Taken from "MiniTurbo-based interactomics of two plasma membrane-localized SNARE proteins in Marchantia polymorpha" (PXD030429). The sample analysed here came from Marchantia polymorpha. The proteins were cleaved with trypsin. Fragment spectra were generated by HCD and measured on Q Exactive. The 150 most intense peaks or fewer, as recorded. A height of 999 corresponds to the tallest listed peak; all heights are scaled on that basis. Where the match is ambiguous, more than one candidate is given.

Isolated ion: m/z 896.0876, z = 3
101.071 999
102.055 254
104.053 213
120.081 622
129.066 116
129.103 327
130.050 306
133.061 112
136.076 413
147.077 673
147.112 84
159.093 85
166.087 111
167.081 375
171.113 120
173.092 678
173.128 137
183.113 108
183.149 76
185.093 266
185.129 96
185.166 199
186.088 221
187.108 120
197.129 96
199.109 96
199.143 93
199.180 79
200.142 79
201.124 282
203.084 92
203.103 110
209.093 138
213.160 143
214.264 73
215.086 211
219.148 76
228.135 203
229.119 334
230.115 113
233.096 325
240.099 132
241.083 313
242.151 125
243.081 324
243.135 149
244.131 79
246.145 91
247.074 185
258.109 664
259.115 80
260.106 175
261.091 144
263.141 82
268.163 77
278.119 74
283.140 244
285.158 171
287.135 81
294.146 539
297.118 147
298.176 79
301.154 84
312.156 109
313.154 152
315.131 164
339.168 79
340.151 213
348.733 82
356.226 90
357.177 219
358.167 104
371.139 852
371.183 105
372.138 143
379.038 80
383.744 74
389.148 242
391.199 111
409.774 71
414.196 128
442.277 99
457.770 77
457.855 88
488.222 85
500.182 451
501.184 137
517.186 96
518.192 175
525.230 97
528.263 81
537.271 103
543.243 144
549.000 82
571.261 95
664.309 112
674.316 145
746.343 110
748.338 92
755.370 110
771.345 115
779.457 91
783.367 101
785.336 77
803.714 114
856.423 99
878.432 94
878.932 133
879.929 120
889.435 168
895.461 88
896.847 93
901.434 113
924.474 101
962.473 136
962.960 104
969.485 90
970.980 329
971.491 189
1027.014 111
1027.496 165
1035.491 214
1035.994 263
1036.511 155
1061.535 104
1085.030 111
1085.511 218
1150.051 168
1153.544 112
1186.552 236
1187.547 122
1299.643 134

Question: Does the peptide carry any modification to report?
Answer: The answer is no.

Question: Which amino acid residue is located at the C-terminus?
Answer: Glutamine, symbol Q.

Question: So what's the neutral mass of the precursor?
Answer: Using (m/z − 1.00728) × 3, the mass is 2685.241 Da.

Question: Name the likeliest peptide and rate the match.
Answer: EMQEVEGQVEEVLFDHLHATAFQ [confident]

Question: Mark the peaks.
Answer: y1 +Q 147.08 | y2 +F 294.15 | y5 +ATA 537.27 | y6 +H 674.32 | y8 +HL 924.47 | y10 +FD 1186.55 | y11 +L 1299.64 | y15++ 878.43 | y17++ +GQ 970.98 | y18++ +E 1035.49 | y19++ +V 1085.03 | b2 +EM 261.09 | b3 +Q 389.15 | b4 +E 518.19 | y1-H2O 129.07 | y1-NH3 130.05 | y13-H2O++ 755.37 | y17-NH3++ 962.47 | b2-H2O 243.08 | b3-H2O 371.14 | b4-H2O 500.18 | a1 102.06 | a2 233.10 | int. ATA 244.13 | int. GQV 285.16 | int. EGQ-H2O 297.12 | int. EGQ 315.13 | int. QEV-H2O 339.17 | int. QEV 357.18 | int. ATAF 391.20 | int. VEGQ 414.20 | Imm-Q 101.07 | Imm-M 104.05 | Imm-F 120.08 | b4-H2O iso1 501.18 | y15++ iso1 878.93 | y18++ iso1 1035.99 | y10 iso1 1187.55

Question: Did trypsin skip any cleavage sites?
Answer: None.

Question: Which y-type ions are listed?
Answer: y1, y2, y5, y6, y8, y10, y11, y15, y17, y18 and y19.